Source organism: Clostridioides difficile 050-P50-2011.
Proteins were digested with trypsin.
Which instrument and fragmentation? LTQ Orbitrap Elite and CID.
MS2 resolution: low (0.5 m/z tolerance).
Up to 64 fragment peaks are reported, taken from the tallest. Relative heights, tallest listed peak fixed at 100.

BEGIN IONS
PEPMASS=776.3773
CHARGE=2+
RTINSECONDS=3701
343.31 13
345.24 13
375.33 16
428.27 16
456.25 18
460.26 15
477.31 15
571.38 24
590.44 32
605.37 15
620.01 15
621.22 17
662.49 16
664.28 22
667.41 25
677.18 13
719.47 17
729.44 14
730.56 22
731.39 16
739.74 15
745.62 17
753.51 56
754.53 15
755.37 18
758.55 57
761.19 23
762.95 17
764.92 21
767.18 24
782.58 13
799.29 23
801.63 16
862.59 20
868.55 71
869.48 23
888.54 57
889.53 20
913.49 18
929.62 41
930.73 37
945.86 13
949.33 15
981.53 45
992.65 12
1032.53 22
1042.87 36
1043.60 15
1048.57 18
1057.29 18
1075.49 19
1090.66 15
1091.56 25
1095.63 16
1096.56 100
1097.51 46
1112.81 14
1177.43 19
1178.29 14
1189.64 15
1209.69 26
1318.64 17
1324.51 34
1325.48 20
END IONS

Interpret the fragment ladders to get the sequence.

The neutral mass is 1550.740 Da for the 2+ precursor at m/z 776.3773.

y ions, from the C-terminus, starting at water plus a proton (19.018):
y 477.31: +458.29 = residues not identified by this step
y 590.44: +113.13 = L/I
y 753.51: +163.07 = Y
y 868.55: +115.04 = D
y 981.53: +112.98 = L/I
y 1096.56: +115.03 = D
y 1209.69: +113.13 = L/I
Subtract the last y ion from the whole peptide (MH+): 342.06 = a gap consistent with R + W

The b ladder begins at 1.007 (a proton) and is read from the N-terminus:
b 343.31: +342.30 = a gap consistent with R + W
b 456.25: +112.94 = L/I
b 571.38: +115.13 = D
b 1075.49: +504.11 = residues not identified by this step
b 1189.64: +114.15 = N
b 1318.64: +129.00 = E
Taking water and the last b ion from MH+ leaves 215.10 = a gap consistent with K/Q + S, or N + T

Combined: (342.30 Da)LDLDYLNE(215.10 Da). These steps give only the mass of each gap. L is written for L/I.

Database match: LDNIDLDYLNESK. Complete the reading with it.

Gap 342.30 -> LDN (342.154)
Gap 215.10 -> SK (215.127)
Its calculated mass is 1550.746 Da, and the precursor gives 1550.740.

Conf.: 99%
Annotation:
m/z 1096.56: y9
m/z 868.55: y7
m/z 753.51: y6
m/z 1097.51: y9 iso1
m/z 981.53: y8
m/z 590.44: y5
m/z 1209.69: y10
m/z 667.41: b6-NH3
m/z 571.38: b5
m/z 869.48: y7 iso1
m/z 1075.49: b9
m/z 456.25: b4
m/z 1318.64: b11
m/z 662.49: y11^2
m/z 428.27: a4
m/z 477.31: y4
m/z 1189.64: b10
m/z 754.53: y6 iso1
m/z 460.26: y4-NH3
m/z 605.37: y10^2
m/z 345.24: y3-H2O
m/z 343.31: b3